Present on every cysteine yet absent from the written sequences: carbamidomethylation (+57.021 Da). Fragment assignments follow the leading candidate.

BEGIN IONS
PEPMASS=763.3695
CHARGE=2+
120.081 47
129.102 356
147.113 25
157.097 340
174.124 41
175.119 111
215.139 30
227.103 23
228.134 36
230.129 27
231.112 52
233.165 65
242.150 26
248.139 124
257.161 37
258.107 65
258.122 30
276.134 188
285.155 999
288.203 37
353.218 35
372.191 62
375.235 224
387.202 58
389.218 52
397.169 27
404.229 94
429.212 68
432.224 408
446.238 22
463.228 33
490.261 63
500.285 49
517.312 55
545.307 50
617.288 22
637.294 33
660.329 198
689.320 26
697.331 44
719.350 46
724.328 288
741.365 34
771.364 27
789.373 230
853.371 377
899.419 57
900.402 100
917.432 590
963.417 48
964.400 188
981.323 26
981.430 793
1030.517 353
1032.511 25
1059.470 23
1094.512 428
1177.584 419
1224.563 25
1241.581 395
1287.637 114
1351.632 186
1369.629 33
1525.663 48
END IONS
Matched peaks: 175.12 [y1], 288.20 [y2], 375.24 [y3], 490.26 [y4], 637.29 [y5], 724.33 [y6], 853.37 [y7], 981.43 [y8], 1094.51 [y9], 1241.58 [y10], 1369.63 [y11], 157.10 [b2], 285.16 [b3], 432.22 [b4], 545.31 [b5], 660.33 [y6-CH4SO], 789.37 [y7-CH4SO], 917.43 [y8-CH4SO], 963.42 [y8-H2O], 964.40 [y8-NH3], 1030.52 [y9-CH4SO], 1177.58 [y10-CH4SO], 1224.56 [y10-NH3], 129.10 [a2], 257.16 [a3], 404.23 [a4], 517.31 [a5], 228.13 [int. VQ], 242.15 [int. IQ], 248.14 [int. QF-CO], 258.11 [int. QE], 276.13 [int. QF], 389.22 [int. QFI], 120.08 [F immonium]
Peptide call: GVQFIQESM(ox)DSIR
Conf.: 99%
Next best: none
Chemical formula: C64H104N18O23S | Calculated monoisotopic mass: 1524.7242 Da | Matched intensity: 84% | Cleavages seen: 11 of 12 | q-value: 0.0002 | Protein: Elongation factor 2 (fusA, A0A060HQK7) | Order not fixed by the main ion series: G1-V2

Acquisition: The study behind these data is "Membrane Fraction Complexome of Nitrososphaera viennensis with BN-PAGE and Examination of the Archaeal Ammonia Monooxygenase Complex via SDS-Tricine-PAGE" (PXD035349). Sample: Nitrososphaera viennensis EN76. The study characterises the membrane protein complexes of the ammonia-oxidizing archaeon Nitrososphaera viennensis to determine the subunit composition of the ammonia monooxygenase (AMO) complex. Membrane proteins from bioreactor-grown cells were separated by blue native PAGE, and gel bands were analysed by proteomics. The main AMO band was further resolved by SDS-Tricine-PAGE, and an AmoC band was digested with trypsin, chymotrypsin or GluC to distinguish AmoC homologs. Experimental condition: strain: EN76; material: membrane fraction; medium: freshwater medium with ammonium chloride and pyruvate; setting: continuous bioreactor culture; extract: n-dodecyl-beta-D-maltoside solubilised membrane proteins, gel bands. Cleaved with trypsin. MS instrument: Q Exactive HF. Fragment m/z values are singly charged equivalents where a charge could be assigned, and as recorded otherwise.